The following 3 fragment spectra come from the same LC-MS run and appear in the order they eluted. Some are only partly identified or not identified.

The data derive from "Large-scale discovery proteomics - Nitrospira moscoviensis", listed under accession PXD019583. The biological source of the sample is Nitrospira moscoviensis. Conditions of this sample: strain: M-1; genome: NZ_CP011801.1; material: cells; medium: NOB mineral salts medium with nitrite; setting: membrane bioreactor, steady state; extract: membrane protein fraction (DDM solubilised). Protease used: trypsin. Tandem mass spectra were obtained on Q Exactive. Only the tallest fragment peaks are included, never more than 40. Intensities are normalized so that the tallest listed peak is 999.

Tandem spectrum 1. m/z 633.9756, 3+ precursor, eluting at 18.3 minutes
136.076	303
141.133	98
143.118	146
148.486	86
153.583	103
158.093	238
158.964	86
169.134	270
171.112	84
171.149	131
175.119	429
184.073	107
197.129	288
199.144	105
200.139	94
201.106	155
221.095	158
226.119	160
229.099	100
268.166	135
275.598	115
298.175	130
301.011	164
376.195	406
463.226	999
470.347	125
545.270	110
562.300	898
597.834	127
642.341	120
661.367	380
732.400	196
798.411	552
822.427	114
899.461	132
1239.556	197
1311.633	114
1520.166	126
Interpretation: GGGGGGFRGFSSGSAVVSGGSR, probability 0.90
PTMs: none
Molecular formula: C78H122N28O28
Intensity explained: 52%
Bonds covered: 6 of 21
Organism: Homo sapiens
Neutral mass: 1898.905 Da
Assigned peaks:
mz,ion
143.118,internal-AV-CO
158.093,y1-NH3+
171.112,internal-AV
171.149,internal-VV-CO
175.119,y1+
199.144,internal-VV
376.195,y4+
463.226,y5+
545.270,y6-NH3+
562.300,y6+
661.367,y7+
732.400,y8+
1239.556,b15+

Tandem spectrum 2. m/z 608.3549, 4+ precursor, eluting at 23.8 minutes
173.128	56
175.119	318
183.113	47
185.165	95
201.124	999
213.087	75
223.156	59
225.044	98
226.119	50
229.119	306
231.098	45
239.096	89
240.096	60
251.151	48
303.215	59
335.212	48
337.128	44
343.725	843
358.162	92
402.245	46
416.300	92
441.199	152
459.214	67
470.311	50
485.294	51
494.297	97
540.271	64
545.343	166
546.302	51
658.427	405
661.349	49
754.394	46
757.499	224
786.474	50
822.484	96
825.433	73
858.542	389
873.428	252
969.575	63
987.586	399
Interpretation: HIKPYVLKGETILIAAHGNSLR, probability 0.55
Neutral mass: 2429.390 Da
Assigned peaks:
mz,ion
175.119,y1+
223.156,a2+
251.151,b2+
546.302,y5+
754.394,y7+
825.433,y8+

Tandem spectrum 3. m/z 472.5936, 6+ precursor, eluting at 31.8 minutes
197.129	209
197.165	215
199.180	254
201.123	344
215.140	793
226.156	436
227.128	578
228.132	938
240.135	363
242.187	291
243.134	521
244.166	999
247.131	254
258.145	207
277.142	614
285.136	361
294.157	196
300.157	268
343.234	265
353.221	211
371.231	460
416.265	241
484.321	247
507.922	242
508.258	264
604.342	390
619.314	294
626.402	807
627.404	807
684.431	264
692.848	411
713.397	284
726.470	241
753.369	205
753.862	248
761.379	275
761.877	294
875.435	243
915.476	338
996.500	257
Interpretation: GVVTIKELLEAGVHFGHQTNRWNPK, probability 0.60
Neutral mass: 2829.518 Da
Assigned peaks:
mz,ion
226.156,y2-H2O+
244.166,y2+
507.922,y12+++
508.258,y12+++ isotope
619.314,y10++
692.848,y11++
761.379,y12++
761.877,y12++ isotope
915.476,y7+